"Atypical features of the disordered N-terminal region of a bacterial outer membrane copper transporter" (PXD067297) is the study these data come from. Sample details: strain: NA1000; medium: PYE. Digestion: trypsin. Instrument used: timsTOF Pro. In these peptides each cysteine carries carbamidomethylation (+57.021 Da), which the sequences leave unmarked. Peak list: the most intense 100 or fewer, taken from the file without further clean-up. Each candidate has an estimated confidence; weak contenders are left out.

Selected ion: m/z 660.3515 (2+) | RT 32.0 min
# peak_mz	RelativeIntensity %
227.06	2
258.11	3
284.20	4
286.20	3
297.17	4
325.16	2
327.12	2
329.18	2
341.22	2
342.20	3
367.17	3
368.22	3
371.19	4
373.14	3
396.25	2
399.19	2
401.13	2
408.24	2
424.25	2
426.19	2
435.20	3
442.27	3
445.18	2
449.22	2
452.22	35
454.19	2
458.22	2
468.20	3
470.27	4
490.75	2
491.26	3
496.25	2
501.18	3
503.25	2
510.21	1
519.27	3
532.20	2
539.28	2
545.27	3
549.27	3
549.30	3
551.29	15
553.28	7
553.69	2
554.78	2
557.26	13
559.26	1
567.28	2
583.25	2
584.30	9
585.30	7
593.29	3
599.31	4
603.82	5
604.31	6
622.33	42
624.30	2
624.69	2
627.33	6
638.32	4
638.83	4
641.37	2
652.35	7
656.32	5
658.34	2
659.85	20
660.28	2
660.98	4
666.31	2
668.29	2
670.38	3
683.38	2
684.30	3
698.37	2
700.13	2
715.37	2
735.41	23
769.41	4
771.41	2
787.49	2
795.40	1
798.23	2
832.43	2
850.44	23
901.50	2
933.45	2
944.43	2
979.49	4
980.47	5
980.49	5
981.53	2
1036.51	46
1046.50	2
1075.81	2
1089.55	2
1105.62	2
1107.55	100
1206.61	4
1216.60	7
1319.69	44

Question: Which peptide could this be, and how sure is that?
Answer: LVAGEDLAVGGYR - high

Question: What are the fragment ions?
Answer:
258.11 internal AGE
284.20 b3
341.22 b4
435.20 y4-17
442.27 a5
452.22 y4
470.27 b5
545.27 y11-18(2+)
551.29 y5
567.28 b6-18
603.82 y12(2+)
622.33 y6
670.38 a7
698.37 b7
735.41 y7
769.41 b8
832.43 y8-18
850.44 y8
979.49 y9
1036.51 y10
1107.55 y11
1206.61 y12
1319.69 p

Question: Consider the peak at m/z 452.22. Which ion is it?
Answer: That peak, m/z 452.22, is y4: the last 4 residues (GGYR), charge 1+.